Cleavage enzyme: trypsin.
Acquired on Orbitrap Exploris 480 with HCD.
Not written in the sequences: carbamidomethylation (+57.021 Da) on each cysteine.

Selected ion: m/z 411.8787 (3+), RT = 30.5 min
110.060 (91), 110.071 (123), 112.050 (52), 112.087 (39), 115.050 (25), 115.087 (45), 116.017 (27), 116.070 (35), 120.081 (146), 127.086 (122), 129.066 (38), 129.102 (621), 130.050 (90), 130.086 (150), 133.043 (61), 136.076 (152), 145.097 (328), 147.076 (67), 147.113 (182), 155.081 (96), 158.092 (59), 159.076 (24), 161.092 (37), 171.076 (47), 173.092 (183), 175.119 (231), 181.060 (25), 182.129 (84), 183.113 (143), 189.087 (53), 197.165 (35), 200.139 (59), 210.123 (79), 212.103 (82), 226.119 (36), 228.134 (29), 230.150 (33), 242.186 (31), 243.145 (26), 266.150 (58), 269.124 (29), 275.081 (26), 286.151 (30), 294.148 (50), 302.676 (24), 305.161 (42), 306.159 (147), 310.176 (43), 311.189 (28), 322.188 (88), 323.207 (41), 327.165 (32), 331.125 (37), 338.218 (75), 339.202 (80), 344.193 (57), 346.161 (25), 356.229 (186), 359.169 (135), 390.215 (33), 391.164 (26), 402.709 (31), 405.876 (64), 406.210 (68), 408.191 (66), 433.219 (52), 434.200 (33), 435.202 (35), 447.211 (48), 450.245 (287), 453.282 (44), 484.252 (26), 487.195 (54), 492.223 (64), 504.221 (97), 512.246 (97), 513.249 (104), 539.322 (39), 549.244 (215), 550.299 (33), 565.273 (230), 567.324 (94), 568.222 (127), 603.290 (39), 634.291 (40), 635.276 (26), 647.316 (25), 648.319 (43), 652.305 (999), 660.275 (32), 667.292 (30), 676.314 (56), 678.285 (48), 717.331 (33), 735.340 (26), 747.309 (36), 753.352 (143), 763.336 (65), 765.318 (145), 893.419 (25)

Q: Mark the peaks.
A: 175.119 y1 +R, 306.159 y2 +M, 435.202 y3 +E, 492.223 y4 +G, 549.244 y5 +G, 678.285 y6 +E, 765.318 y7 +S, 893.419 y8 +K, 447.211 y8^2, 228.134 b2 +QV, 158.092 y1-NH3, 660.275 y6-H2O, 747.309 y7-H2O, 210.123 b2-H2O, 323.207 b3-H2O, 539.322 b5-NH3, 200.139 a2, 405.876 precursor-H2O^3, 112.087 imm. R-NH3, 406.210 precursor-H2O^3 isotope

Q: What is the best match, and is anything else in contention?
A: QVIKSEGGEMR (0.99)

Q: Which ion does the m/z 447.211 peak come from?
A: Ion y8^2 is the peak at m/z 447.211: the last 8 residues (KSEGGEMR), charge 2+.

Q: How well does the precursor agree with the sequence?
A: Referenced to the computed m/z of 411.8801, the error is -3.3 ppm.

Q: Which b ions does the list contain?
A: b2.

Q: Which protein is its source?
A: BnaC04g15710D protein (BnaC04g15710D, A0A078FTS7, Brassica napus), residues 57 to 67 (shared; other genes: 2).